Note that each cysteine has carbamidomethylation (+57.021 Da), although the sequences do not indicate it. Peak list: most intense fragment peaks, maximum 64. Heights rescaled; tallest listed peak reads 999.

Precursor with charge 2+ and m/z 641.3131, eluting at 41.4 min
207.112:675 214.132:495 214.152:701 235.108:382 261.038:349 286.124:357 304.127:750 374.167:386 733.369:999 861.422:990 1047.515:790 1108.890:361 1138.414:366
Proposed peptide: AYSVQGDK[Lactyl]WR 0.40
Measured neutral mass: 1280.612 Da
Labelled peaks: 207.112 a2, 235.108 b2, 304.127 b3-18, 733.369 y5, 861.422 y6, 1047.515 y8

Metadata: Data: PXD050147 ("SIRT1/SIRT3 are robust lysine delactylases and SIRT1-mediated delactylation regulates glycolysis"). The sample originates from Homo sapiens. Sample conditions: strain: HepG2; material: cells; health: hepatoblastoma; genotype: SIRT1 knockout; extract: lysine lactylation peptide enrichment (pan anti-Kla). Proteins were proteolysed with trypsin. Data were collected with HCD fragmentation on Q Exactive HF.